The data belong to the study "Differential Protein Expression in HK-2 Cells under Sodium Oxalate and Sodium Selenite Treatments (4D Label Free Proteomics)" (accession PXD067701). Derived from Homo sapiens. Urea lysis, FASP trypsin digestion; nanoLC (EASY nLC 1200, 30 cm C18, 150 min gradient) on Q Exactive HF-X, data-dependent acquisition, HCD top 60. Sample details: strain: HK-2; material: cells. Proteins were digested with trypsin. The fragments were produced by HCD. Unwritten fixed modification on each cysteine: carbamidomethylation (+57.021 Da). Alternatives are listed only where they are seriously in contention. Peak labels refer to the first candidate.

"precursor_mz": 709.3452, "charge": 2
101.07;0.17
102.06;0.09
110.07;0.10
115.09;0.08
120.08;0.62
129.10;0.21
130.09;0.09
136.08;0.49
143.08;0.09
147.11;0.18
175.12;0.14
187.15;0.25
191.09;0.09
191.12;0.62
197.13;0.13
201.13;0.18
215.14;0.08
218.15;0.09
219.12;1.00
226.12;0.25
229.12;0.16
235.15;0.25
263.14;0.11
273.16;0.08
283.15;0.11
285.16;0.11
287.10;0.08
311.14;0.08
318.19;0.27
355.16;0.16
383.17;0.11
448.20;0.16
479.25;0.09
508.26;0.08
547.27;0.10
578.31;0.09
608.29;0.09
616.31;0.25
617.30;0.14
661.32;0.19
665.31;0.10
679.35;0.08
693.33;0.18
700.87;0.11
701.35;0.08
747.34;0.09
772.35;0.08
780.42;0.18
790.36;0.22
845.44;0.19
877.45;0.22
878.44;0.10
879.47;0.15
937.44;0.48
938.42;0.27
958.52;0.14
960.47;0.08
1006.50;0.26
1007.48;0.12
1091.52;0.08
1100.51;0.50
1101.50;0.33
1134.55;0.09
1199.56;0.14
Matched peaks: [(102.06, "imm(E)"), (120.08, "imm(F)"), (129.10, "y1-H2O+"), (130.09, "y1-NH3+"), (136.08, "imm(Y)"), (147.11, "y1+"), (191.12, "a2+"), (201.13, "y2-NH3+"), (218.15, "y2+"), (219.12, "b2+"), (235.15, "VY-CO internal"), (263.14, "VY internal"), (283.15, "YF-CO internal"), (311.14, "YF internal"), (318.19, "b3+"), (448.20, "y4+"), (547.27, "y5+"), (661.32, "y6+"), (665.31, "y11-NH3++"), (772.35, "y7-H2O+"), (790.36, "y7+"), (937.44, "y8+"), (1100.51, "y9+"), (1199.56, "y10+")]
Rank 1: AFVYFENVDDAK - almost certain, 99%
Modified residues: none
Intensity explained: 53%
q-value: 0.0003
Stretches of unproven order: A1-F2